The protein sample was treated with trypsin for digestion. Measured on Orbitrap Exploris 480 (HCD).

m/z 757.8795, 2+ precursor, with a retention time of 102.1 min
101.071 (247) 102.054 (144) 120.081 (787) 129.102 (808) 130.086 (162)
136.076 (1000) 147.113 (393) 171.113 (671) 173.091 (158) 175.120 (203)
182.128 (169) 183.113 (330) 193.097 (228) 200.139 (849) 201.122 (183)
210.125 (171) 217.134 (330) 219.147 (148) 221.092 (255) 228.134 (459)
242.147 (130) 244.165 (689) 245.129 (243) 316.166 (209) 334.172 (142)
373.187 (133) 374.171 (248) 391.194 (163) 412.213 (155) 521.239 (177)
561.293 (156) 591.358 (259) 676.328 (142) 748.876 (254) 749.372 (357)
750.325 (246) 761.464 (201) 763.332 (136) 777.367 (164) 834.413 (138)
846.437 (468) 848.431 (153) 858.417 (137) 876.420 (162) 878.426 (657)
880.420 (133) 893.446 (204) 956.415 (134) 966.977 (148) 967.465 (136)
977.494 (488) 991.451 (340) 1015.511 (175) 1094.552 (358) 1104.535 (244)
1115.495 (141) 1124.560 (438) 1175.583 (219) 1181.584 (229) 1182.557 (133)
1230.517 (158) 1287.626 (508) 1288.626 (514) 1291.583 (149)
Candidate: QVYFVTTDWVEK (secure, 99%)
Modified residues: none
Molecular formula: C72H103N15O21
Explained intensity: 52%
Bond coverage: 6 of 11
Ion assignments: 101.071 a1, 102.054 imm E, 120.081 imm F, 129.102 y1-H2O, 130.086 y1-NH3, 136.076 imm Y, 147.113 y1, 183.113 internal VT-H2O, 200.139 a2, 201.122 internal VT, 210.125 b2-H2O, 228.134 b2, 373.187 b3-H2O, 374.171 b3-NH3, 391.194 b3, 521.239 b4-NH3, 676.328 y5, 748.876 prec-H2O(2+), 749.372 prec-NH3(2+), 878.426 y7, 977.494 y8, 1124.560 y9, 1287.626 y10, 1288.626 y10 13C